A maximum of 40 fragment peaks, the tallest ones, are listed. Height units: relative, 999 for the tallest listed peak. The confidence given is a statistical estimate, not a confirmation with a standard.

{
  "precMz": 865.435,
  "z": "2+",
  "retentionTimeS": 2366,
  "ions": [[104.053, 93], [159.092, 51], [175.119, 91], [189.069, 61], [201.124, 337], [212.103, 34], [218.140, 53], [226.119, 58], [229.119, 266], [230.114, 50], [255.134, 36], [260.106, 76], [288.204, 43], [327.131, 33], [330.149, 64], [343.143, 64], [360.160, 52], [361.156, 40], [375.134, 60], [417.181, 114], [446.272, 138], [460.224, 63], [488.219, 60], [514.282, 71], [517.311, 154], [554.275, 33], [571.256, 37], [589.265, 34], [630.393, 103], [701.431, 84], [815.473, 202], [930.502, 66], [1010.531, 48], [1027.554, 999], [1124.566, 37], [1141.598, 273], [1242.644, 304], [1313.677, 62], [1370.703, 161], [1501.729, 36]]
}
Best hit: DIMGATNPDNALAGTLR [99%]
Monoisotopic mass: 1728.8465 Da
Intensity explained: 90%
Bonds covered: 14 of 16
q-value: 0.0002
Stretches of unproven order: D1-I2, G14-T15
Interpreted peaks:
- 104.053: immonium M
- 175.119: y1
- 189.069: int MG
- 201.124: a2
- 212.103: int NP
- 229.119: b2
- 230.114: int GAT
- 260.106: int MGA
- 288.204: y2
- 327.131: int NPD
- 360.160: b3
- 361.156: int MGAT
- 417.181: b4
- 446.272: y4
- 460.224: a5
- 488.219: b5
- 514.282: y10^2
- 517.311: y5
- 571.256: b6-H2O
- 589.265: b6
- 630.393: y6
- 701.431: y7
- 815.473: y8
- 930.502: y9
- 1010.531: y10-NH3
- 1027.554: y10
- 1124.566: y11-NH3
- 1141.598: y11
- 1242.644: y12
- 1313.677: y13
- 1370.703: y14

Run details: For digestion, trypsin was used. Instrument | Q Exactive.